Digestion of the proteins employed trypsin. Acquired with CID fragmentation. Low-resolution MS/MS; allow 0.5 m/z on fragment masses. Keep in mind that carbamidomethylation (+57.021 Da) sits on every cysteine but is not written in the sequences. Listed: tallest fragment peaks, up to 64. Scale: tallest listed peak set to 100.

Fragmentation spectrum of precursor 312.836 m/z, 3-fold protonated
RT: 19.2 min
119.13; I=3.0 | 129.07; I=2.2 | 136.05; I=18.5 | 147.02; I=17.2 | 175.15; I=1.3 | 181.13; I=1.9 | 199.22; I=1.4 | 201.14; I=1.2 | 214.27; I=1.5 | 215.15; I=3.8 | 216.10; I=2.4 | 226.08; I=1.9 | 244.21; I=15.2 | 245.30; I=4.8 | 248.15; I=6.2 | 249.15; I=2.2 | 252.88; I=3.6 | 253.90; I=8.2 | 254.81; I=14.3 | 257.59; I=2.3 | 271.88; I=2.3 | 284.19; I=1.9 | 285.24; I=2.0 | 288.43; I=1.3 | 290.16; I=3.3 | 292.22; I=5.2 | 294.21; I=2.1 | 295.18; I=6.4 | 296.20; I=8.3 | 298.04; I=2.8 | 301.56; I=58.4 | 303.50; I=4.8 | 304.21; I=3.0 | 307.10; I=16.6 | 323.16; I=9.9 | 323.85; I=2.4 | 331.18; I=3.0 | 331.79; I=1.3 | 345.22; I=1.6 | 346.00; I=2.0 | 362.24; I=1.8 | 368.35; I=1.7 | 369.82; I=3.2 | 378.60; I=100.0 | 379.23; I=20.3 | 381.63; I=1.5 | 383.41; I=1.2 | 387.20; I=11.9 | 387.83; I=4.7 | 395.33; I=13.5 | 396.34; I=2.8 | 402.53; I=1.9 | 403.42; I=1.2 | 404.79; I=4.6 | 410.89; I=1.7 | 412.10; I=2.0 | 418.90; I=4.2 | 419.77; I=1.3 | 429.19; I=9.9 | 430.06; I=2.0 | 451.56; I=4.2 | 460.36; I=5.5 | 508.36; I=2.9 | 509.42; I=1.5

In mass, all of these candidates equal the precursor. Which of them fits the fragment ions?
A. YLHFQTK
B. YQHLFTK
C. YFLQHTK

B, peptide YQHLFTK.

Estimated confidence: very high, 99%
Peak annotations: immonium Y (136.05) | y(1) (147.02) | y(2) (248.15) | y(4)²⁺ (254.81) | b(2) (292.22) | precursor-H2O³⁺ (307.10) | y(5)²⁺ (323.16) | y(3) (395.33) | y(3)+i (396.34) | b(3) (429.19) | b(3)+i (430.06) | y(4) (508.36)